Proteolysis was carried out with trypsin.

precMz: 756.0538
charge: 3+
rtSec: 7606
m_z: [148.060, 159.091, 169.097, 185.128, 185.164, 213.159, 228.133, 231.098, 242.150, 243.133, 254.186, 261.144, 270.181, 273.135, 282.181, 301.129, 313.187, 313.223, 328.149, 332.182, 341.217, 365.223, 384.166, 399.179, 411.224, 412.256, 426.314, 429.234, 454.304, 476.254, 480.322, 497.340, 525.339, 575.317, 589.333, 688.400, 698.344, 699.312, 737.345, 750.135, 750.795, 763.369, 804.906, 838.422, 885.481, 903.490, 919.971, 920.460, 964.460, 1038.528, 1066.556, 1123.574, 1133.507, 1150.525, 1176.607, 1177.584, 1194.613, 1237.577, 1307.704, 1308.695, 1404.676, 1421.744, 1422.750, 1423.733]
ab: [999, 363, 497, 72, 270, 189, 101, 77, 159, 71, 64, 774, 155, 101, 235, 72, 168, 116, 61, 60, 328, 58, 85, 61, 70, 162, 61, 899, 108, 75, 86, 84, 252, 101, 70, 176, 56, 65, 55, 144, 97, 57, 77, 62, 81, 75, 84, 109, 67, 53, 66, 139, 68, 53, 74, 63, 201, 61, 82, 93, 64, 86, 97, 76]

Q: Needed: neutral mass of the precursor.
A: 2265.140 Da. Working: subtract the proton mass 1.00728 from the m/z, then multiply by 3.

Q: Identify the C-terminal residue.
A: Glutamate [E].

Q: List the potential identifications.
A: VIGALAYGTGYGALNWTEPALE
Probability: 99%
Lower-ranked matches: -

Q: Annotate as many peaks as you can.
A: 148.06 is y1, 261.14 is y2, 332.18 is y3, 429.23 is y4, 213.16 is b2, 270.18 is b3, 341.22 is b4, 454.30 is b5, 525.34 is b6, 688.40 is b7, 903.49 is b10, 1066.56 is b11, 1123.57 is b12, 1194.61 is b13, 1307.70 is b14, 1421.74 is b15, 243.13 is y2-H2O, 411.22 is y4-H2O, 885.48 is b10-H2O, 1176.61 is b13-H2O, 185.16 is a2, 313.22 is a4, 497.34 is a6, 169.10 is int. PA, 185.13 is int. AL, 228.13 is int. LN, 231.10 is int. TE, 242.15 is int. IGA, 273.14 is int. NW-CO, 282.18 is int. PAL, 301.13 is int. NW, 313.19 is int. GALA, 328.15 is int. TEP, 159.09 is imm W, 1422.75 is b15 isotope